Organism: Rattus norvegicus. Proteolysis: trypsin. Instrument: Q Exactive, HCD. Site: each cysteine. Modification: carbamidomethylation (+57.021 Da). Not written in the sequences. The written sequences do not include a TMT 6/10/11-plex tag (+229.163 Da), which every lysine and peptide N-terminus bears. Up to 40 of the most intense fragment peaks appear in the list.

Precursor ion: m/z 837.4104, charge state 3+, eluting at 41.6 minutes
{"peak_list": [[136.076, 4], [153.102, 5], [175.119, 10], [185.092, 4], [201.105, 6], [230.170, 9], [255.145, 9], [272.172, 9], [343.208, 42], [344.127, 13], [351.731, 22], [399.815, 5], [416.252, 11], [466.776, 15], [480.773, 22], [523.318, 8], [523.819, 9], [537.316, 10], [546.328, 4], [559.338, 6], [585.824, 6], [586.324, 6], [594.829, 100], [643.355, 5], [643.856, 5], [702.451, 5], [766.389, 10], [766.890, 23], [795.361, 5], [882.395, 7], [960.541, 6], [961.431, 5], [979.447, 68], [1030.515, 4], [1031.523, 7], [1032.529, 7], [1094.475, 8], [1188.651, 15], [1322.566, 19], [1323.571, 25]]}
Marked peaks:
mz,ion
136.076,Y immonium
175.119,y1
185.092,int(PS)
230.170,intact tag
255.145,y2-NH3
272.172,y2
343.208,y3
344.127,int(DPM)
351.731,b2^2
416.252,b3^2
480.773,b4^2
537.316,b5^2
585.824,b6-H2O^2
586.324,b6-H2O^2+i
594.829,b6^2
643.355,b7^2
643.856,b7^2+i
702.451,b2
766.389,b9^2
795.361,y7
882.395,y8
960.541,b4
961.431,y9-H2O
979.447,y9
1094.475,y10
1188.651,b6
1322.566,y12
1323.571,y12+i
Top hit: KDEELDPMDPSSYSDAPR (confidence 99%)
Mods: only the fixed ones | Chemical formula: C101[13C]8H170N24[15N]2O39S | Share of listed intensity explained: 82% | Backbone bonds with an ion: 13 of 17 | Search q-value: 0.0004 | Source protein: Polyglutamine-binding protein 1 (Pqbp1, Q6PCT5) | Position in protein: 195-212 | Organism: Rattus norvegicus | Neutral mass: 2509.209 Da